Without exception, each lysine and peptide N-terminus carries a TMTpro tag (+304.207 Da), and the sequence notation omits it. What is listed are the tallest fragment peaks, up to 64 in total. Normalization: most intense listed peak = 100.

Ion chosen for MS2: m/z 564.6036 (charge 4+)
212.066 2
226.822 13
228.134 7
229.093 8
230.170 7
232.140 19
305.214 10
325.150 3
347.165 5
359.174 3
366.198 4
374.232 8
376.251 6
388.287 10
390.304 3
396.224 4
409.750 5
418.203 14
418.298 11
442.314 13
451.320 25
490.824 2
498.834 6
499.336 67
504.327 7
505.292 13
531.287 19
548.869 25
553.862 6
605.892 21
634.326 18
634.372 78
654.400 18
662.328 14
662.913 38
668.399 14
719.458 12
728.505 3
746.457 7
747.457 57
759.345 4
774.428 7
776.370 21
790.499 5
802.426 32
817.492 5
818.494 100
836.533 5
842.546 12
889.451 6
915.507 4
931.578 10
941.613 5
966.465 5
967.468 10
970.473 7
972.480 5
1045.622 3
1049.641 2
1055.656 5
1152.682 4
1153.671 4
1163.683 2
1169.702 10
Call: LTDLAINNVNKK
Conf.: weak, 50%
Other possibilities: LTDLALNNVNKK (weak, 50%)
Leucine and isoleucine cannot be told apart here.
Precursor neutral mass: 2254.385 Da
Peak annotations (first sequence): 228.134 [internal IN], 229.093 [internal NN], 305.214 [tag ion], 390.304 [a1], 418.298 [b1], 442.314 [y2²⁺], 451.320 [y1], 490.824 [y3-NH3²⁺], 499.336 [y3²⁺], 548.869 [y4²⁺], 605.892 [y5²⁺], 634.372 [b3], 654.400 [y6-NH3²⁺], 662.913 [y6²⁺], 719.458 [y7²⁺], 746.457 [y8-NH3²⁺], 747.457 [b4], 790.499 [a5], 818.494 [b5], 931.578 [b6], 1045.622 [b7]
Looks chimeric with: AEEPALNMLADGR, charge 3, m/z 564.30; its peaks: 232.140 [y2], 347.165 [y3], 418.203 [y4], 505.292 [b2], 531.287 [y5], 662.328 [y6], 776.370 [y7], 802.426 [b5], 889.451 [y8], 915.507 [b6]

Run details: The peptides come from proteins digested with trypsin. Acquisition instrument: Orbitrap Fusion Lumos.